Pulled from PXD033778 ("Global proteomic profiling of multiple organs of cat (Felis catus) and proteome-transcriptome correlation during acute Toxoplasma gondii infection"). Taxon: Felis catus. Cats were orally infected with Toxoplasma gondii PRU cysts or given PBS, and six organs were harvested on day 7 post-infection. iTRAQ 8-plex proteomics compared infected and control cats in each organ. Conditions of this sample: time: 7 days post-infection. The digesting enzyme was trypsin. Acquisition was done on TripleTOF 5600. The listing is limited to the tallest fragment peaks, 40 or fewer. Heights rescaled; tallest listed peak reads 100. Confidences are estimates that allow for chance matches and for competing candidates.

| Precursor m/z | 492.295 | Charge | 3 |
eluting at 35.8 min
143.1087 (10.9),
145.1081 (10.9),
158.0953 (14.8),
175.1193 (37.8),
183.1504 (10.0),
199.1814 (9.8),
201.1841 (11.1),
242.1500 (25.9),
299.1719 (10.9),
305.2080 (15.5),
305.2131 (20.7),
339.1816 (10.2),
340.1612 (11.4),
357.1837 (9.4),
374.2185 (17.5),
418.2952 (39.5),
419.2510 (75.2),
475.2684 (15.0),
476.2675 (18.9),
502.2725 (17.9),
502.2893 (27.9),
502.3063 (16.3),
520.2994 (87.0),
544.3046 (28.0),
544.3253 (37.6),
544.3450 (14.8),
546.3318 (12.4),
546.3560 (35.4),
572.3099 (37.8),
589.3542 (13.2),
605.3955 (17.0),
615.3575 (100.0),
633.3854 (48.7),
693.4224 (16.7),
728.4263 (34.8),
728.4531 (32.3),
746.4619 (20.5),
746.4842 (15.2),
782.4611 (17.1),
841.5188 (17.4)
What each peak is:
ion	m/z
y1-NH3	158.0953
y1	175.1193
cleaved tag	305.2131
y3-NH3	357.1837
y3	374.2185
b1	418.2952
y4	475.2684
b2	546.3560
y5	572.3099
b3	693.4224
y7	782.4611
ID: (+304.21)-LQFPLPTAQR
Probability correct: 99%
Close rivals: -
Modified residues: an iTRAQ 8-plex tag on the N-terminus
Elemental formula: C61[13C]7H111N18[15N]O17
Bonds covered: 7 of 9
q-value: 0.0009
Precursor neutral mass: 1473.863 Da
Order taken from the database: P4-L5, A8-Q9